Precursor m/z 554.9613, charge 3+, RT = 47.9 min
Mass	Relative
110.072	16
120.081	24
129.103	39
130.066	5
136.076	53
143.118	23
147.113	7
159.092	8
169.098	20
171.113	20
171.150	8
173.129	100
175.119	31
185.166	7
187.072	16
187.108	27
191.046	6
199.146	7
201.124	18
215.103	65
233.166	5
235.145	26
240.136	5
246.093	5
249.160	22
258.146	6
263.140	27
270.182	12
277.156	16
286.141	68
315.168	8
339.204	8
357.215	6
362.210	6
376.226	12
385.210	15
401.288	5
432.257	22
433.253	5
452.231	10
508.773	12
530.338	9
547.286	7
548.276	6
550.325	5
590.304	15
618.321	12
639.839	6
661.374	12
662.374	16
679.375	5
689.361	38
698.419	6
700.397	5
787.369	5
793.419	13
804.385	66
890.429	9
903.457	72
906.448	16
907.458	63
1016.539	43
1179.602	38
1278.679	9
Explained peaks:
136.076  imm Y
143.118  internal AV-CO
171.113  internal AV
171.150  internal VV-CO
175.119  y1
187.072  internal DA
187.108  a2
199.146  internal VV
215.103  b2
235.145  internal VY-CO
249.160  internal YL-CO
258.146  a3
263.140  internal VY
270.182  internal AVV
277.156  internal YL
286.141  b3
315.168  internal ADK
357.215  a4
362.210  internal VVY
376.226  internal VYL
385.210  b4
432.257  y3
452.231  y8(2+)
508.773  y9(2+)
547.286  y4
590.304  y10(2+)
618.321  y5
639.839  y11(2+)
689.361  y6
804.385  y7
903.457  y8
1016.539  y9
1179.602  y10
1278.679  y11
Match: VDAVVYLVDAADKER (prob. 99%)
Mods: none; Calculated mass: 1661.8625 Da; Explained intensity: 64%; Precursor neutral mass: 1661.862 Da

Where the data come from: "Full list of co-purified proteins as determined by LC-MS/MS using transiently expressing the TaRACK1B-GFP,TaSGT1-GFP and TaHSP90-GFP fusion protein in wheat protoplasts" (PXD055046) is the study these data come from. Species: Triticum aestivum. GFP-tagged wheat proteins TaRACK1B, TaSGT1 and TaHSP90 were transiently expressed in wheat protoplasts and immunoprecipitated to identify their co-purifying interacting proteins by LC-MS/MS. Each run holds the pull-down of one bait protein. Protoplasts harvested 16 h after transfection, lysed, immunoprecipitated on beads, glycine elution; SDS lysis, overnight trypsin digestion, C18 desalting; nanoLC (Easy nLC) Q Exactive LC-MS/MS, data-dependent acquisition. Conditions of this sample: material: protoplasts; genotype: transient expression of TaSGT1-GFP; treatment: bait TaSGT1-GFP; time: 16 h after transfection; extract: immunoprecipitation eluate. Proteins were subjected to digestion with trypsin. Fragmentation type: HCD.